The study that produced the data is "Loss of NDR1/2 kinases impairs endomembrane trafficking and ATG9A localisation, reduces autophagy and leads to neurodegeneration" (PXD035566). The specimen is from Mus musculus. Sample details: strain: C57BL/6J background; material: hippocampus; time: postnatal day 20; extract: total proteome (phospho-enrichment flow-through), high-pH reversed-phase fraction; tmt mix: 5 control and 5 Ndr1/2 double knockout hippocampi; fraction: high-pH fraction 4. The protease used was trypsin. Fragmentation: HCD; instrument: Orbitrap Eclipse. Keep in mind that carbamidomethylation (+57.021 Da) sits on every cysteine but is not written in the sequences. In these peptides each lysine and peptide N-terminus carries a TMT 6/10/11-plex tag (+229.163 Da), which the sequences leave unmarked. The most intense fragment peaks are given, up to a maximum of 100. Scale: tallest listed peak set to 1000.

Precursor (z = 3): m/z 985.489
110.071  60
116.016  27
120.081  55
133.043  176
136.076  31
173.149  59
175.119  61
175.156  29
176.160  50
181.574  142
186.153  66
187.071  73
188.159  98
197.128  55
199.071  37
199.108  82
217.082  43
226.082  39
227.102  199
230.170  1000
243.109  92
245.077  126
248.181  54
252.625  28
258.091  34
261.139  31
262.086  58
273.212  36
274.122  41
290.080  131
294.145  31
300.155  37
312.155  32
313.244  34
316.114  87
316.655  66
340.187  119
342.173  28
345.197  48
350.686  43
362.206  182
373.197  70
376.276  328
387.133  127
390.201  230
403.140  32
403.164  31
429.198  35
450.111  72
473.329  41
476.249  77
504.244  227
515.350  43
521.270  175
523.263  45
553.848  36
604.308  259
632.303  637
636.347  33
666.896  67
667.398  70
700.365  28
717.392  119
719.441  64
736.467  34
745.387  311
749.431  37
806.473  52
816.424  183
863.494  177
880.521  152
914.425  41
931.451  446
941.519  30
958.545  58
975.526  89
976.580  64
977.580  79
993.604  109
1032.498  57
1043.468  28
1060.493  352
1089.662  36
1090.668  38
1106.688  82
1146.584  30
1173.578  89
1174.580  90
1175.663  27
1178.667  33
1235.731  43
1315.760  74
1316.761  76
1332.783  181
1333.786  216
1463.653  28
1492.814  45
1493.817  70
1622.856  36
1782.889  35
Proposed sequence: CNQIADELCECPELLGSGFRK, probability 0.99
Modifications: only the fixed ones | Chemical formula: C119[13C]8H206N32[15N]2O40S3 | Cleavages seen: 16 of 20 | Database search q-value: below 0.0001 | Measured neutral mass: 2953.445 Da
Fragment matches: 120.081 [Imm-F], 133.043 [Imm-C(cam)], 187.071 [internal AD], 199.108 [internal PE-CO], 217.082 [internal DE-CO], 227.102 [internal PE], 230.170 [cleaved tag], 243.109 [internal NQ], 245.077 [internal DE], 258.091 [internal CP], 262.086 [internal CE-CO], 274.122 [internal LC], 290.080 [internal CE], 300.155 [internal IAD], 316.114 [internal ADE], 340.187 [internal PEL], 362.206 [a1], 376.276 [y1], 387.133 [internal ECP], 390.201 [b1], 403.164 [internal ELC], 429.198 [internal IADE], 450.111 [internal CEC], 476.249 [a2], 504.244 [b2], 515.350 [y2-NH3], 553.848 [y8++], 604.308 [a3], 632.303 [b3], 666.896 [y10++], 667.398 [y10++ isotope], 717.392 [a4], 719.441 [y4-NH3], 736.467 [y4], 745.387 [b4], 806.473 [y5-NH3], 816.424 [b5], 863.494 [y6-NH3], 880.521 [y6], 914.425 [b6-NH3], 931.451 [b6], 976.580 [y7-NH3], 977.580 [y7-NH3 isotope], 993.604 [y7], 1032.498 [a7], 1043.468 [b7-NH3], 1060.493 [b7], 1089.662 [y8-NH3], 1090.668 [y8-NH3 isotope], 1106.688 [y8], 1173.578 [b8], 1174.580 [b8 isotope], 1235.731 [y9], 1315.760 [y10-NH3], 1316.761 [y10-NH3 isotope], 1332.783 [y10], 1333.786 [y10 isotope], 1492.814 [y11], 1493.817 [y11 isotope]